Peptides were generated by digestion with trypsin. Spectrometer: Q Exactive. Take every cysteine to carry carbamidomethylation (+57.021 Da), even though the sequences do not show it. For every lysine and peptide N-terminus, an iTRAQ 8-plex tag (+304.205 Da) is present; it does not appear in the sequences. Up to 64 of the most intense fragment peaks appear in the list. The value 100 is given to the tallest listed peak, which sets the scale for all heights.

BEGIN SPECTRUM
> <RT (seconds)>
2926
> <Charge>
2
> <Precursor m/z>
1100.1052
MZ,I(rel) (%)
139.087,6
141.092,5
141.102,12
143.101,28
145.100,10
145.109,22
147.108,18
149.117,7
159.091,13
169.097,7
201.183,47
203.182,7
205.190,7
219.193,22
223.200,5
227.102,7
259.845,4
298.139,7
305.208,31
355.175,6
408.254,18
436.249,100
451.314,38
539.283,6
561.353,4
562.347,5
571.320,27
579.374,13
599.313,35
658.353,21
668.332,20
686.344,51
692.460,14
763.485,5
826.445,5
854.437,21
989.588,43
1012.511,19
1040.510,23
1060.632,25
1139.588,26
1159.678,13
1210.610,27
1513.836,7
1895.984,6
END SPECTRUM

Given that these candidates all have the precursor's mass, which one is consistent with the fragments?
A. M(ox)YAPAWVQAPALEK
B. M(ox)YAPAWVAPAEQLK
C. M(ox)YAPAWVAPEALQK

C (M(ox)YAPAWVAPEALQK). For the b and y ions, the match counts are 7 for A, 10 for B and 12 for C.

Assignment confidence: 0.99
Ion assignments:
internal-AP-CO	141.102
Imm-W	159.091
internal-AP	169.097
internal-PE	227.102
internal-APE	298.139
cleaved tag	305.208
internal-PAW	355.175
y1	451.314
internal-PEALQ	539.283
y2-NH3	562.347
y2	579.374
a3	658.353
b3-H2O	668.332
b3	686.344
y3	692.460
y4	763.485
b5	854.437
y6	989.588
a6	1012.511
b6	1040.510
y7	1060.632
b7	1139.588
y8	1159.678
b8	1210.610
y11	1513.836